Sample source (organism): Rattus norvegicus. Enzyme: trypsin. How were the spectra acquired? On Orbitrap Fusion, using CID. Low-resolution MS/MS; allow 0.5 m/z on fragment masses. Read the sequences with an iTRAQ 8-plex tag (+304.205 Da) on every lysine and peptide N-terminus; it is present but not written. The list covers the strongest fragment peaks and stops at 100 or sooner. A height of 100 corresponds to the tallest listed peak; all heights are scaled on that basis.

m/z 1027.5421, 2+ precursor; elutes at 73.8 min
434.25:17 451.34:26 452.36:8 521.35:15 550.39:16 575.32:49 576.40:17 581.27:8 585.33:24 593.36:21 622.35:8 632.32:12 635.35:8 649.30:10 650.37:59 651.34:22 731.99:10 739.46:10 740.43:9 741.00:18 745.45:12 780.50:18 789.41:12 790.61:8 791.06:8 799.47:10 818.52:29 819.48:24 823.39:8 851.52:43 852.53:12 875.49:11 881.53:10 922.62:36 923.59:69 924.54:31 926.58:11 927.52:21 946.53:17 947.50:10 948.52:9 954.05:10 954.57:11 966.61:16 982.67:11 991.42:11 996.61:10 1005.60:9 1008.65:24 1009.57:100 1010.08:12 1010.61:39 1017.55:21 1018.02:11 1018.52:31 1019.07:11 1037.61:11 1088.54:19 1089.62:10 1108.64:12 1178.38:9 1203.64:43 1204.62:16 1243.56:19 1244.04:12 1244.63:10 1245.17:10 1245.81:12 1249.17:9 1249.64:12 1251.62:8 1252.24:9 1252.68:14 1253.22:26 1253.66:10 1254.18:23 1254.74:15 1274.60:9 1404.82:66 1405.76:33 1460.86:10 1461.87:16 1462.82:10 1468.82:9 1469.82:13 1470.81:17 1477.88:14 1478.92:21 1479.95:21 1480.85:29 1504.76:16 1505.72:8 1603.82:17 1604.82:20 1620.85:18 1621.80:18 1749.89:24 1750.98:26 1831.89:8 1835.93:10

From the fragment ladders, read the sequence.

Precursor m/z = 1027.5421, charge = 2+, neutral mass = 2053.070 Da.

The y ladder begins at 19.018 (water plus a proton) and is read from the C-terminus:
y1 451.34: +432.32 = K(+304.21)
y2 550.39: +99.05 = V
y4 780.50: +230.11 = a gap, perhaps D + D, or E + T, or M + V
y5 851.52: +71.02 = A
y6 966.61: +115.09 = D
y7 1037.61: +71.00 = A
y8 1108.64: +71.03 = A
y 1404.82: +296.18 = a gap of unknown composition
y 1620.85: +216.03 = a gap, perhaps C + L/I, or D + T, or E + S
From the end of the y ladder to the whole peptide (MH+): 433.23 = E with the terminal +304.21

b ions in order from the N-terminus, measured from a proton (1.007):
b1 434.25: +433.24 = E with the terminal +304.21
b2 521.35: +87.10 = S
b3 650.37: +129.02 = E
b5 875.49: +225.12 = a gap, perhaps P + Q
b6 946.53: +71.04 = A
b7 1017.55: +71.02 = A
b8 1088.54: +70.99 = A
b9 1203.64: +115.10 = D
b10 1274.60: +70.96 = A
b12 1504.76: +230.16 = a gap, perhaps D + D, or E + T, or M + V
b13 1603.82: +99.06 = V
Difference between MH+ less water and the last b ion: 432.25 = K(+304.21)

Putting the steps together: ESE[gap 225.12]AAADA[gap 230.16]VK. This is not a full sequence.

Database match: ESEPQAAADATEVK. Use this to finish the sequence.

225.12: PQ, 225.111 by calculation
230.16: TE, 230.090 by calculation
The whole peptide comes to 2053.079 Da, against 2053.070 measured.

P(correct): 99%
Fragment ions:
  451.34 y1
  550.39 y2
  780.50 y4
  851.52 y5
  966.61 y6
  1037.61 y7
  1108.64 y8
  1404.82 y11
  1620.85 y13
  434.25 b1
  521.35 b2
  650.37 b3
  875.49 b5
  946.53 b6
  1017.55 b7
  1088.54 b8
  1203.64 b9
  1274.60 b10
  1504.76 b12
  1603.82 b13
  632.32 b3-H2O
  622.35 a3
  1018.52 p-H2O++
  452.36 y1 isotope
  651.34 b3 isotope
  852.53 y5 isotope
  947.50 b6 isotope
  1089.62 b8 isotope
  1204.62 b9 isotope
  1405.76 y11 isotope
  1505.72 b12 isotope
  1604.82 b13 isotope
  1621.80 y13 isotope